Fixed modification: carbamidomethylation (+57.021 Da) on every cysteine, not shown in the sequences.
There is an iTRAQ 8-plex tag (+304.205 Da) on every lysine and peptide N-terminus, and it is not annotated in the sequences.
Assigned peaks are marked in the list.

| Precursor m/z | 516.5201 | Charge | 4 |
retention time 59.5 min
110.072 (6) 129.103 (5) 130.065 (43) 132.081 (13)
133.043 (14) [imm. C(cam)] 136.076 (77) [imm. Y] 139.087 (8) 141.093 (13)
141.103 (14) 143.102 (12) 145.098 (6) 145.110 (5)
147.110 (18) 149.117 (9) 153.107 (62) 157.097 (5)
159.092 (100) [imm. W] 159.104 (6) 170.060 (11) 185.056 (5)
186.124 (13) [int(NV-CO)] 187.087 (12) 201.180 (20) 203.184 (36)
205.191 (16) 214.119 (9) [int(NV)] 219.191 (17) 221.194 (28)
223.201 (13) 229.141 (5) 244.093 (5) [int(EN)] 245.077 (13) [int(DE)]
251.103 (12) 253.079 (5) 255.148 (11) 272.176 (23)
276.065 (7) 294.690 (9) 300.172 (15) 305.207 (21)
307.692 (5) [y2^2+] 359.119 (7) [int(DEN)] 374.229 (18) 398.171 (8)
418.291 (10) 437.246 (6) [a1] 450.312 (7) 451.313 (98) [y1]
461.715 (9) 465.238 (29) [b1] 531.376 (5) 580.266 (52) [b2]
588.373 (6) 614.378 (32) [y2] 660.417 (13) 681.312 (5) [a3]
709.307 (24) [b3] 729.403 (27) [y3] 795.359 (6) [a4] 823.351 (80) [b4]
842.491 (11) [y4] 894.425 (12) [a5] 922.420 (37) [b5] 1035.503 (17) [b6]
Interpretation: CDENVLWLDYK - confident
Share of listed intensity explained: 54%
Backbone bonds with an ion: 10 of 10
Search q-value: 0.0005
Taxon: Sus scrofa
Order not shown by the fragments: none

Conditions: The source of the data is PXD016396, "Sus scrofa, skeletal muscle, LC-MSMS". Taxon: Sus scrofa domesticus. Experimental condition: run type: fraction series; strain: Duroc x Landrace x Large White crossbred; material: longissimus dorsi skeletal muscle; multiplexed diets: control (1.31% lysine), lysine deficiency (0.83% lysine), lysine rescue, pooled reference; fraction: 10. Protein digestion was performed with trypsin. Instrument = Orbitrap Fusion; fragmentation = HCD.